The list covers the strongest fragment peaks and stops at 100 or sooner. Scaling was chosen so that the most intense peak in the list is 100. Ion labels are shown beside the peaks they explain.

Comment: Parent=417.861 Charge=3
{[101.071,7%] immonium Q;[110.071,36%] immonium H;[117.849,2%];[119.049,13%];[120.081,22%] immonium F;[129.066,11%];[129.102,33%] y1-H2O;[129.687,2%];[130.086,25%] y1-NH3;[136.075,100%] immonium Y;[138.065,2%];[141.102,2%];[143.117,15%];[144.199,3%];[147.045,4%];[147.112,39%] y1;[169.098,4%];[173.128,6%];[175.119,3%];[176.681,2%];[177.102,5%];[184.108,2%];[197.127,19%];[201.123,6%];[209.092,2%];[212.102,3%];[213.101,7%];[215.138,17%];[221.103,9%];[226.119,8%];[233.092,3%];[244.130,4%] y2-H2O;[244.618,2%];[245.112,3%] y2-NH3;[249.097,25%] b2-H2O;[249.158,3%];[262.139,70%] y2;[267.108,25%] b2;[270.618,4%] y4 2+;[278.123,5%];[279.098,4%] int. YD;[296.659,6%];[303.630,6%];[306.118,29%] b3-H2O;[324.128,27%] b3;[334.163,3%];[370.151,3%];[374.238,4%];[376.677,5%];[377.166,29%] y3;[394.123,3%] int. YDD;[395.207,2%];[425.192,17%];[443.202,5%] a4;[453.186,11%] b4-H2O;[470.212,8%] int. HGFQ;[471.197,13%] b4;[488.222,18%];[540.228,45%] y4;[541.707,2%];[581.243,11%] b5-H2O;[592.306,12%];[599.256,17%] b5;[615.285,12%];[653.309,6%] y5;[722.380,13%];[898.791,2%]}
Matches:
* EHGFQIYDDK [99%]
Mods: none | Formula: C56H78N14O19 | Explained intensity: 69% | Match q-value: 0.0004 | Source protein: Proteasome core particle subunit alpha 5 (DASC09_014000, A0AAV5QGL2) | Position in protein: 224-233 | Precursor neutral mass: 1250.561 Da | Order not fixed by the main ion series: E1-H2

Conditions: Sample from Saccharomycopsis capsularis. Experimental condition: strain: CBS5638; material: cells; treatment: sporulation; time: 24 days; medium: YM agar. Peptides were produced with trypsin as the protease. Acquisition instrument: Q Exactive. Processing: isotope clusters collapsed and converted to charge 1; other peaks left as measured.